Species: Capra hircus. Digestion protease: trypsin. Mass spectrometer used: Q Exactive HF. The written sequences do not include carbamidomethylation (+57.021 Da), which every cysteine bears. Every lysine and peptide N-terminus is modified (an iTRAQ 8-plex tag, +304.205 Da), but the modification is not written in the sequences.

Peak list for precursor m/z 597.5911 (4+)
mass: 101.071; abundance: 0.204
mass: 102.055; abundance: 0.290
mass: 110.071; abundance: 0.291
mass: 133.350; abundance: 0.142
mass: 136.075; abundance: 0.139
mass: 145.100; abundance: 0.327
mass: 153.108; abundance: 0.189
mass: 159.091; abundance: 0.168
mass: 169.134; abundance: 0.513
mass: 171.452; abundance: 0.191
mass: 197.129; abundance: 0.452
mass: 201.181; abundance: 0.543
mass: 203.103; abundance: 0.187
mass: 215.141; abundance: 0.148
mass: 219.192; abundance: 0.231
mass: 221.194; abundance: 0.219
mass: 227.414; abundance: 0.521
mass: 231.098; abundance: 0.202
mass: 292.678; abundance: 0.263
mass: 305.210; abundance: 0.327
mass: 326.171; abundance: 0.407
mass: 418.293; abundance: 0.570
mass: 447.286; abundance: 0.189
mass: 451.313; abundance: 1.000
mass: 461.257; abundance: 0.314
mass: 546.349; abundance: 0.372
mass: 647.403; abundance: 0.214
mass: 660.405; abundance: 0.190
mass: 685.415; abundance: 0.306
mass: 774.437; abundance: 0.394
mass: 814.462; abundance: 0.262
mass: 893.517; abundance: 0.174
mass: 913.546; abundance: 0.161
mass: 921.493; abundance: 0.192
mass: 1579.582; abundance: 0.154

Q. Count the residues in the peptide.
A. A total of 15 residues.

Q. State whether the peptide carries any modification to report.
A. No, none.

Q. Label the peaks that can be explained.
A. imm(Q) (101.071) | imm(E) (102.055) | tag ion (305.210) | int PVE (326.171) | b1+ (418.293) | y1+ (451.313) | b2+ (546.349) | b3+ (660.405) | y3+ (685.415) | b4+ (774.437) | y4+ (814.462) | y5+ (913.546) | b5+ (921.493)

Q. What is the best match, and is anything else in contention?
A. LQNNFITELPVESFK - 99%

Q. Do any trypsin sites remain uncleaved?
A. Missed cleavages: none.

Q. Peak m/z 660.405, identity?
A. The ion at m/z 660.405 is b3+, corresponding to the first 3 residues (LQN), charge 1+.